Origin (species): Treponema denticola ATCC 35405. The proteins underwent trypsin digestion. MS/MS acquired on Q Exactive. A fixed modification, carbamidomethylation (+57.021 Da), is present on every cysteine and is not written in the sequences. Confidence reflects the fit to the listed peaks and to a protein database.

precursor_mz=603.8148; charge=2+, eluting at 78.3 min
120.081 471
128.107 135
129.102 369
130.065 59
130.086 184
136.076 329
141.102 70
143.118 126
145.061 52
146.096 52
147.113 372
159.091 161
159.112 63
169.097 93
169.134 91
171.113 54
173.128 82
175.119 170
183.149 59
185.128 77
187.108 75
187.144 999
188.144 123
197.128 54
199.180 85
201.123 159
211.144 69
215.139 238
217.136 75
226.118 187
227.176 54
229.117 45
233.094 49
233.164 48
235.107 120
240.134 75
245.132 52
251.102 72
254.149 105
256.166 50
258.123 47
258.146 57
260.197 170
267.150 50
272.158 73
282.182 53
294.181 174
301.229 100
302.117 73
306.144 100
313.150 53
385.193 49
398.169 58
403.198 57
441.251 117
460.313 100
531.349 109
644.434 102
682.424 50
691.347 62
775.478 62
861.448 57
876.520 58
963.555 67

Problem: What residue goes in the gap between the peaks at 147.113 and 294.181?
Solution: Spacing 147.068 -> phenylalanine (F), residue mass 147.068.

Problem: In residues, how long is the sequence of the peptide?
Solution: Residues: 10.

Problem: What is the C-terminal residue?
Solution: That is lysine (K).

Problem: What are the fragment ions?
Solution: 120.081 (F immonium); 129.102 (y1-H2O); 130.086 (y1-NH3); 136.076 (Y immonium); 143.118 (internal GI-CO); 147.113 (y1); 171.113 (internal GI); 173.128 (internal IS-CO); 187.144 (a2); 197.128 (b2-H2O); 201.123 (internal IS); 215.139 (b2); 217.136 (internal LM-CO); 240.134 (internal GIS-H2O); 245.132 (internal LM); 251.102 (internal SY); 258.146 (internal GIS); 294.181 (y2); 385.193 (b4-H2O); 398.169 (internal SYF); 403.198 (b4); 441.251 (y3); 691.347 (y5); 861.448 (y7)

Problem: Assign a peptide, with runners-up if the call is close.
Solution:
1. TLMGISYFFK (prob. 99%)

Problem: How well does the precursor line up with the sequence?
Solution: Error in ppm: -0.3 (calculated m/z 603.8150).

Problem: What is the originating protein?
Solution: Long-chain-fatty-acid--CoA ligase, putative (TDE_0942, Q73P57), residues 305 to 314.

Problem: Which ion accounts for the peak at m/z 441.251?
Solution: The peak at m/z 441.251 is assigned to y3, which represents the last 3 residues (FFK), charge 1+.

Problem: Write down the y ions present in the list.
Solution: y1, y2, y3, y5 and y7.